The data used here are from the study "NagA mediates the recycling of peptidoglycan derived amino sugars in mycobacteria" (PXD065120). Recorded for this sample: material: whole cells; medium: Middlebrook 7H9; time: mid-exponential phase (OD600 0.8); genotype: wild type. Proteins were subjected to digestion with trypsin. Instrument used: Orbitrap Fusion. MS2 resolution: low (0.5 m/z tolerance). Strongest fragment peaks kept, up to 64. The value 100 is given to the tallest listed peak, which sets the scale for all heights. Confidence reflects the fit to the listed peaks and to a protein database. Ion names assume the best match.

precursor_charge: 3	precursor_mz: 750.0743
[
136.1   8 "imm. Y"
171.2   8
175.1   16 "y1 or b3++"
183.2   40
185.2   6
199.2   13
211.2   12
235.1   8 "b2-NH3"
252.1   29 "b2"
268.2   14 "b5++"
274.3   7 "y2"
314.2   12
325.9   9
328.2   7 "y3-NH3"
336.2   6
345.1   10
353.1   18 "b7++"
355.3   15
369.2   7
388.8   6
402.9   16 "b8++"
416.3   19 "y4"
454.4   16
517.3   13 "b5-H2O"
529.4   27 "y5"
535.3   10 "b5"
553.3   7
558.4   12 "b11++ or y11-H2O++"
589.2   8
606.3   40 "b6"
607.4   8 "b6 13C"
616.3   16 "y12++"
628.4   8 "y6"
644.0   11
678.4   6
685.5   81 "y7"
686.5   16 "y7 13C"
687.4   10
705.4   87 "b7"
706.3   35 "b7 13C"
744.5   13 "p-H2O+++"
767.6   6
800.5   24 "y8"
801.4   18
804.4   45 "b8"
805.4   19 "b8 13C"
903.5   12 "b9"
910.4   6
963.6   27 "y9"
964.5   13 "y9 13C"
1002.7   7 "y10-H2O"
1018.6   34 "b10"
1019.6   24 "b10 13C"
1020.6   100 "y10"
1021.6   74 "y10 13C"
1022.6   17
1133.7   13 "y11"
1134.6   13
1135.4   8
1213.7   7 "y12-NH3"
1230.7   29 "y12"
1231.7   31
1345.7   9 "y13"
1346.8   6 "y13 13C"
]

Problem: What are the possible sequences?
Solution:
  NHPSVAVVVDPLGYDGVLAAVR | very high